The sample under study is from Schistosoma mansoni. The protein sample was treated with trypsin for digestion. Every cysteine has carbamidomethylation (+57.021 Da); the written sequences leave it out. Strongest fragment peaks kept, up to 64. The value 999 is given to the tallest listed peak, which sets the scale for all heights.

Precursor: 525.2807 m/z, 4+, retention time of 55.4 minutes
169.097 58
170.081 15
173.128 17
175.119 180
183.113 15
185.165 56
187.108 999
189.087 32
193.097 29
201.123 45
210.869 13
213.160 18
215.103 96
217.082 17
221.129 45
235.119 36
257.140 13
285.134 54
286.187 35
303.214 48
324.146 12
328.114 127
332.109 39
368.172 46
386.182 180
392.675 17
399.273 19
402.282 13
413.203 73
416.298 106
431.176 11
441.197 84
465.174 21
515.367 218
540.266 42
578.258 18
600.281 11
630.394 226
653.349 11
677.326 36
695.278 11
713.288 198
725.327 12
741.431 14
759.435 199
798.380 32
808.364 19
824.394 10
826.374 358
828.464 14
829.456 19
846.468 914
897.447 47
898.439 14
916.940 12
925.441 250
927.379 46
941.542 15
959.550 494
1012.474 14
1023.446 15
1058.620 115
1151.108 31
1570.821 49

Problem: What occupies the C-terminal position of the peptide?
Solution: Arginine (R).

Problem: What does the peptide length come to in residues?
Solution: 18 residues long.

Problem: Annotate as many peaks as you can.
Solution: 175.12 (y1 +R) | 303.21 (y2 +K) | 416.30 (y3 +I) | 515.37 (y4 +V) | 630.39 (y5 +D) | 759.44 (y6 +E) | 846.47 (y7 +S) | 959.55 (y8 +I) | 1058.62 (y9 +V) | 215.10 (b2 +DV) | 600.28 (b5 +TFH) | 927.38 (b8 +PDD) | 898.44 (b16^2) | 286.19 (y2-NH3) | 399.27 (y3-NH3) | 741.43 (y6-H2O) | 828.46 (y7-H2O) | 941.54 (y8-H2O) | 187.11 (a2) | 173.13 (internal VT-CO) | 183.11 (internal VT-H2O) | 185.17 (internal IV-CO) | 189.09 (internal SE-CO) | 201.12 (internal VT) | 213.16 (internal IV) | 217.08 (internal SE) | 235.12 (internal HP) | 257.14 (internal FH-CO) | 285.13 (internal FH) | 328.11 (internal PDD) | 332.11 (internal SED) | 368.17 (internal TFH-H2O) | 386.18 (internal TFH) | 431.18 (internal SEDV) | 441.20 (internal PDDI) | 465.17 (internal HPDD) | 540.27 (internal PDDIV) | 653.35 (internal PDDIVI)

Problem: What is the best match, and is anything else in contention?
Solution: {"DVTFHPDDIVISEDVIKR": "fairly confident"}

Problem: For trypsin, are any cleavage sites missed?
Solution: Missed sites: 1, after K17.

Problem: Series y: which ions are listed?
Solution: y1, y2, y3, y4, y5, y6, y7, y8 and y9.

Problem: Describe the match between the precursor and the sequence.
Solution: Error in ppm: +9.3 (calculated m/z 525.2758).

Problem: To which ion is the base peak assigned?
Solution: The ion a2 gives the peak at m/z 187.108; it corresponds to the first 2 residues (DV), charge 1+, minus CO.